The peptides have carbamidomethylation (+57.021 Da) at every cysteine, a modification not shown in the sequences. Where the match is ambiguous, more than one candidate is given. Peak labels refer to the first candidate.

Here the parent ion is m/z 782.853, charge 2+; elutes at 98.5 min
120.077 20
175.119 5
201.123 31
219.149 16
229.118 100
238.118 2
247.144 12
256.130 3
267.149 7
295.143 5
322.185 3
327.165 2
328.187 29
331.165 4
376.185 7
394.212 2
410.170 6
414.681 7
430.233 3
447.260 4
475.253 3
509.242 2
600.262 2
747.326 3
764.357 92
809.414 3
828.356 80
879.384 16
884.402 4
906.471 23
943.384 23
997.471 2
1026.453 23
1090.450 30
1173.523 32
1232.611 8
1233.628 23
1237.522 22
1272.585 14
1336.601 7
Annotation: y1 +R = 175.119 | y2 +F = 322.185 | y4 +MM[+15.9949] = 600.262 | y6 +PM = 828.356 | y6^2 = 414.681 | y7 +D = 943.384 | y8 +F = 1090.450 | y9 +F = 1237.522 | y10 +V = 1336.601 | b2 +VE = 229.118 | b3 +V = 328.187 | b4 +F = 475.253 | y6-CH4SO = 764.357 | y7-CH4SO = 879.384 | y8-CH4SO = 1026.453 | y9-CH4SO = 1173.523 | y10-CH4SO = 1272.585 | a2 = 201.123 | a4 = 447.260 | internal VF-CO = 219.149 | internal VF = 247.144 | internal FF-CO = 267.149 | internal FF = 295.143 | internal EVF = 376.185 | internal VFF = 394.212 | internal FFD = 410.170 | internal VFFD = 509.242
Peptide call: VEVFFDPMMM[+15.9949]FR (toss-up); or VEVFFDPMM[+15.9949]MFR (toss-up)
Source protein: Pathogen-related protein (SMACR_04517, A0A8S8ZL41)
Position in protein: 221-232
Protein's organism: Sordaria macrospora

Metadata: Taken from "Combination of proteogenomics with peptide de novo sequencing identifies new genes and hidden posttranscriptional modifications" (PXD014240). The analysed material came from Sordaria macrospora. Sample details: strain: R19027 (wild type); genotype: wild type; genome: PRJNA391581; material: mycelium; time: 7 days; medium: BMM liquid medium; method: trypsin digestion, pH 8. The digesting enzyme was trypsin.